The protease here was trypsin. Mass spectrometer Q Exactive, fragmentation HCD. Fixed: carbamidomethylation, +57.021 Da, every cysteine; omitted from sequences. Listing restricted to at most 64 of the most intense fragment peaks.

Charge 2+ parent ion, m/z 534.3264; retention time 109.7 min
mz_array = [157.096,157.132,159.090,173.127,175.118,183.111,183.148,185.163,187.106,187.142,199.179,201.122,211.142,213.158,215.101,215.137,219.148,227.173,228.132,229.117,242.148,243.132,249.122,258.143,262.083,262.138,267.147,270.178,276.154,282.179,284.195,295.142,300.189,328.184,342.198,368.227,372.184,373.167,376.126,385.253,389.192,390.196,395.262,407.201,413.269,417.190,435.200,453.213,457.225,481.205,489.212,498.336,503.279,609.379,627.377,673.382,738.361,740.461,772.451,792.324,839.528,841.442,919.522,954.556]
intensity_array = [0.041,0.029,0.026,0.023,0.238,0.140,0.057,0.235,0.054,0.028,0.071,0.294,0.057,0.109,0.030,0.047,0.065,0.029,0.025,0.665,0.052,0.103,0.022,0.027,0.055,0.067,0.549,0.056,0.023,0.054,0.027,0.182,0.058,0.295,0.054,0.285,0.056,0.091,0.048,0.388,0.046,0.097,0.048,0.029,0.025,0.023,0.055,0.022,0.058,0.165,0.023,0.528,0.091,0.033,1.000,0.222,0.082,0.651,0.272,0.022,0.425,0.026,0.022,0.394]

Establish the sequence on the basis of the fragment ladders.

With a charge of 2+, the precursor at m/z 534.3264 amounts to 1066.638 Da as a neutral molecule.

y series (read from the C-terminus; start 19.018, water plus a proton):
y1 175.118: +156.100 = R
y3 385.253: +210.135 = a mass that would fit L/I + P
y4 498.336: +113.083 = L/I
y5 627.377: +129.041 = E
y6 740.461: +113.084 = L/I
y7 839.528: +99.067 = V
y8 954.556: +115.028 = D
The gap from the last y ion to the whole peptide (MH+) is 113.09, which corresponds to L/I

The b series is read from the N-terminus and starts from a proton (1.007):
b2 229.117: +228.110 = a mass that would fit D + L/I, or E + V, or M + P
b3 328.184: +99.067 = V

So far the sequence reads LDVLEL[210.135]R, with masses in place of the unread parts. Read L as L or I.

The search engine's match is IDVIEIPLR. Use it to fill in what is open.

The gap of 210.135 is PL, calculated 210.137.
Its calculated mass is 1066.639 Da, and the precursor gives 1066.638.

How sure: high, 99%
Ion assignments:
175.12: y1
385.25: y3
498.34: y4
627.38: y5
740.46: y6
839.53: y7
954.56: y8
229.12: b2
328.18: b3
368.23: y3-NH3
201.12: a2
300.19: a3
183.15: int IP-CO
185.16: int VI-CO
187.11: int DV-CO
211.14: int IP
213.16: int VI
215.10: int DV
215.14: int IE-CO
243.13: int IE
342.20: int VIE
457.23: int DVIE